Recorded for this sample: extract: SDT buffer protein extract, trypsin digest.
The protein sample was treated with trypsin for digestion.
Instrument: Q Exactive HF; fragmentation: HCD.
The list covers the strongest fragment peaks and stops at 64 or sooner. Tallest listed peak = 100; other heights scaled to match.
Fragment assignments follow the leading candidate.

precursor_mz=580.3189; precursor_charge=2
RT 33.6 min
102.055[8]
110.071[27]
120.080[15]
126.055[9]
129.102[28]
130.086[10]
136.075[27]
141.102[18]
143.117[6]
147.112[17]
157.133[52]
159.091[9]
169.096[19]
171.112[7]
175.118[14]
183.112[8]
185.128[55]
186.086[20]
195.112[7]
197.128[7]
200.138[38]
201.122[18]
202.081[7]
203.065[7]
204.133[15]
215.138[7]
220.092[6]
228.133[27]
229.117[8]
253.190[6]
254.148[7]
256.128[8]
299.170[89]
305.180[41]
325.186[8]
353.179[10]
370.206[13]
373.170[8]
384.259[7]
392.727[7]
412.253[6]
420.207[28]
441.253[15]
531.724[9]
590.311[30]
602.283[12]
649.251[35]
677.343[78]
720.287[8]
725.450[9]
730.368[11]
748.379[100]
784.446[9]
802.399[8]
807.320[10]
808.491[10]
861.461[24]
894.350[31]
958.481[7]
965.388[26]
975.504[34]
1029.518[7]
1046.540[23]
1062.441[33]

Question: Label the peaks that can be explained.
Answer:
748.38 → y8
299.17 → b3
677.34 → y7
185.13 → b2
157.13 → a2
305.18 → y3
200.14 → int(NL-CO)
975.50 → y10
590.31 → y6
129.10 → y1-H2O
420.21 → y4
228.13 → int(NL)
861.46 → y9
1046.54 → y11
186.09 → int(AN)
201.12 → int(LD-CO)
147.11 → y1
204.13 → y2
370.21 → int(ANLA)
730.37 → y8-H2O
130.09 → y1-NH3
229.12 → int(LD)
373.17 → int(SGLD)
384.26 → a4
958.48 → y10-NH3
171.11 → int(GL)
1029.52 → y11-NH3
143.12 → int(GL-CO)
412.25 → b4

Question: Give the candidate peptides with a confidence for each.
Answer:
* IANLASGLDTGK (prob. 0.99)